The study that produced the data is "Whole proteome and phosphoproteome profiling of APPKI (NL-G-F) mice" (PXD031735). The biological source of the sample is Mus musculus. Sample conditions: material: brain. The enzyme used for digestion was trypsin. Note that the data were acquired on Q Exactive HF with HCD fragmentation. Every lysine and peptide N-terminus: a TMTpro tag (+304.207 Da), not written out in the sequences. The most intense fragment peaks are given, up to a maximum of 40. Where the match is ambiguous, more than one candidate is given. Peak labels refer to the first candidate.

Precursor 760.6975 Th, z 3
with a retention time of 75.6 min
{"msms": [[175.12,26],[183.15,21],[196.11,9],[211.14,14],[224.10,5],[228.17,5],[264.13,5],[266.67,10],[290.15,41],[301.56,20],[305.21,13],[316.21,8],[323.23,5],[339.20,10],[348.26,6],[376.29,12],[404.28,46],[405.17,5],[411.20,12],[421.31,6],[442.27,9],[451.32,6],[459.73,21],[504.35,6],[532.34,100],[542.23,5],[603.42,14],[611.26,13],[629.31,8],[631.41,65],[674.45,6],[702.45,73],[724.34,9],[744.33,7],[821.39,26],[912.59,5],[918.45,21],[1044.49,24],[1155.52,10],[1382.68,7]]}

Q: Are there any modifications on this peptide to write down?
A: Yes, namely phosphorylation on S9 and phosphorylation on S13.

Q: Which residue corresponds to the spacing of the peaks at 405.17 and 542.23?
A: The gap equals 137.06 and corresponds to histidine (H), which has a residue mass of 137.06.

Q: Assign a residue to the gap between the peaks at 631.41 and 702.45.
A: Taking the difference yields 71.04, in agreement with alanine (A), residue mass 71.04.

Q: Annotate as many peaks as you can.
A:
175.12	y1
290.15	y2
405.17	y3
542.23	y4
404.28	b1
532.34	b2
631.41	b3
702.45	b4
912.59	b6
611.26	y5-98
724.34	y6-98
821.39	y7-98
411.20	y7-98(2+)
918.45	y8-98
459.73	y8-98(2+)
1044.49	b16-18(2+)
376.29	a1
504.35	a2
603.42	a3
674.45	a4
183.15	int(PL-28)
211.14	int(PL)
339.20	int(PLQ)
305.21	whole tag

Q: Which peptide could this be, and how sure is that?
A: VQVAPLQGS(+79.97)PPLS(+79.97)HDDR
Est. probability: 99%
Alternatives: -